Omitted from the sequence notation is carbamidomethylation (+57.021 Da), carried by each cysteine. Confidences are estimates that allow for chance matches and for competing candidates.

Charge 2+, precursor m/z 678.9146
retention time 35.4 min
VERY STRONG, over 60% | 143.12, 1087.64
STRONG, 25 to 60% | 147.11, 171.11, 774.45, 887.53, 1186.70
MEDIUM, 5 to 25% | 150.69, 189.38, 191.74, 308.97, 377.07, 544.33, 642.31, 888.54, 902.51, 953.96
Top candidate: GIVSLLNLGNKTK [very likely, 90%]
Modifications: none | Error: +0.7 ppm | Matched intensity: 64% | Residues the ladder does not order: G1-I2, S4-L5, N7-T12
Assigned peaks: 143.12 = a2 | 147.11 = y1 | 171.11 = b2 | 544.33 = y10^2 | 774.45 = y7 | 887.53 = y8 | 1087.64 = y10 | 1186.70 = y11

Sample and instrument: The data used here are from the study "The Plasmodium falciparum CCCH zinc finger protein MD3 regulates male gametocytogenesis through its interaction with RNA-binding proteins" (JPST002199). Experimental condition: organism: Plasmodium falciparum. Protein digestion was performed with trypsin. Precursor fragmentation: HCD.